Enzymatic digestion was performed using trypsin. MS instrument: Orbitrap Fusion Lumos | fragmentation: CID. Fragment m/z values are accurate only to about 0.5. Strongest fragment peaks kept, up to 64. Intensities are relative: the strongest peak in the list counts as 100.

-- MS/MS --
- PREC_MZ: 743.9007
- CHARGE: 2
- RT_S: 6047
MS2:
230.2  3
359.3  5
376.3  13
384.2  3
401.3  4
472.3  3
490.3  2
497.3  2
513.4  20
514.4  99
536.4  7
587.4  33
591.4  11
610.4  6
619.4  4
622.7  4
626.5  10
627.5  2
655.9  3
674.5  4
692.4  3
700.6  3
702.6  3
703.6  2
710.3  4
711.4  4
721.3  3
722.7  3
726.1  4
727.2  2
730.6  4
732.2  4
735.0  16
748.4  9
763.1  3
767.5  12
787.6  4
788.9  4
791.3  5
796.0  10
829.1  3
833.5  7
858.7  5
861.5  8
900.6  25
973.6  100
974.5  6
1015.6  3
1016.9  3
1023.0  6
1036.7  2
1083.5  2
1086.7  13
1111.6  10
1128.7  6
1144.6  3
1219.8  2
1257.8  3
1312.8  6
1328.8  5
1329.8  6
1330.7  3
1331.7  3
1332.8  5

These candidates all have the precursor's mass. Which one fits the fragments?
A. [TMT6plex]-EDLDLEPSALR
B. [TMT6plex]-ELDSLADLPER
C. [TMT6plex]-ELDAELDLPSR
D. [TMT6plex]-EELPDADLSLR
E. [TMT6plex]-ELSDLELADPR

B, which is [TMT6plex]-ELDSLADLPER.

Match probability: 99%
Identified fragments:
359.3 → b1
384.2 → y3-NH3
401.3 → y3
472.3 → b2
497.3 → y4-NH3
514.4 → y4
587.4 → b3
674.5 → b4
735.0 → prec-H2O++
787.6 → b5
858.7 → b6
900.6 → y8
973.6 → b7
974.5 → b7 isotope
1015.6 → y9
1086.7 → b8
1111.6 → y10-NH3
1128.7 → y10
1312.8 → b10